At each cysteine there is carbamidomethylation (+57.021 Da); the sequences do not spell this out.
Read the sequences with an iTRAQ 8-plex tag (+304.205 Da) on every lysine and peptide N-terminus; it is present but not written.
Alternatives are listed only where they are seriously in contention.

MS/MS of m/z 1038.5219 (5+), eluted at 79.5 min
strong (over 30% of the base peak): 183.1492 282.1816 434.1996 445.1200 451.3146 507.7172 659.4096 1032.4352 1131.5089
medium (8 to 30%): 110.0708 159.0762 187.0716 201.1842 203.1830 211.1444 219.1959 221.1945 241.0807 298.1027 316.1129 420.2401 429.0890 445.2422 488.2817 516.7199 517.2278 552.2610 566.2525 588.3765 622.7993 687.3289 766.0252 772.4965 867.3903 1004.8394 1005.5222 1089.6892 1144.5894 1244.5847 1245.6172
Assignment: DFCGTM(+15.99)VIEGEEAPIAYTLDDTKPDGSCAAIM(+15.99)GFILAHK, 60%
Annotation: 110.0708 [immonium H]; 282.1816 [int. API]; 298.1027 [int. EGE-H2O]; 316.1129 [int. EGE]; 420.2401 [b1]; 445.2422 [int. PIAY]; 451.3146 [y1]; 588.3765 [y2]; 659.4096 [y3]; 772.4965 [y4]; 867.3903 [b5-H2O]; 1032.4352 [b6]; 1089.6892 [y7]; 1131.5089 [b7]; 1244.5847 [b8]

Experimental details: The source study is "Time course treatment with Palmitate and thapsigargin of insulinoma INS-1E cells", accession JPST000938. The sample analysed here came from Rattus rattus. Recorded for this sample: material: INS-1E insulinoma cells; strain: INS-1E. The protein sample was treated with trypsin for digestion. Instrument and fragmentation method: LTQ Orbitrap Velos, HCD.